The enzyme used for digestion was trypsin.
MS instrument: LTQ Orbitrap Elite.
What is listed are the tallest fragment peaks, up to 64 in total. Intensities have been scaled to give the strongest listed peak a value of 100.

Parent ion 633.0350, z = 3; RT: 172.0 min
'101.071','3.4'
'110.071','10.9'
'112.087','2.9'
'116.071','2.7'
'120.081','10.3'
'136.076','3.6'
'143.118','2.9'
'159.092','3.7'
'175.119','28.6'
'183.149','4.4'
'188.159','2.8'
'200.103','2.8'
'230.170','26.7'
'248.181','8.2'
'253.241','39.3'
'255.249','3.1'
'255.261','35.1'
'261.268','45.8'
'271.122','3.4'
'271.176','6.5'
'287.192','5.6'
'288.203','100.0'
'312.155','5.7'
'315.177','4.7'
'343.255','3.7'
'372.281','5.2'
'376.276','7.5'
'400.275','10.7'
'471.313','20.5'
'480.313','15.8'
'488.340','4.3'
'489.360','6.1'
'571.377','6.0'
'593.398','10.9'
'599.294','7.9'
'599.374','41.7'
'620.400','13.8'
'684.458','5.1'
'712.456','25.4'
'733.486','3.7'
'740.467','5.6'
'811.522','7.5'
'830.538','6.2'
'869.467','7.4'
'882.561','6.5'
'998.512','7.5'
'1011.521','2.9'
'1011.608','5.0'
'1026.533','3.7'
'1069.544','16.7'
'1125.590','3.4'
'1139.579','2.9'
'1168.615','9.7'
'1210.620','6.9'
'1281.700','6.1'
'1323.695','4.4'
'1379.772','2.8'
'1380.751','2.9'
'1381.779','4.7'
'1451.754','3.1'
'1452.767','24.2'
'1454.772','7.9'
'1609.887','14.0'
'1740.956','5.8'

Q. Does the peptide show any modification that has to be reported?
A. Yes, it bears a TMT 6/10/11-plex tag on the N-terminus.

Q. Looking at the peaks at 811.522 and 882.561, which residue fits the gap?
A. The gap is 71.039, which matches alanine (A), residue mass 71.037.

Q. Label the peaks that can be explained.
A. 175.119: y1 +R; 288.203: y2 +L; 287.192: b1 +(tmt)-G; 400.275: b2 +L; 471.313: b3 +A; 599.374: b4 +Q; 712.456: b5 +L; 811.522: b6 +V; 882.561: b7 +A; 1011.608: b8 +E; 1609.887: b13; 271.176: y2-NH3; 869.467: y7-NH3; 998.512: y8-NH3; 1069.544: y9-NH3; 1168.615: y10-NH3; 372.281: a2; 571.377: a4; 684.458: a5; 200.103: int. AQ; 312.155: int. PVD; 101.071: Q immonium; 112.087: R-NH3 immonium; 230.170: cleaved tag

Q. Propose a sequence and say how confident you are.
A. (tmt)-GLAQLVAEMRPVDLR (very high, 99%)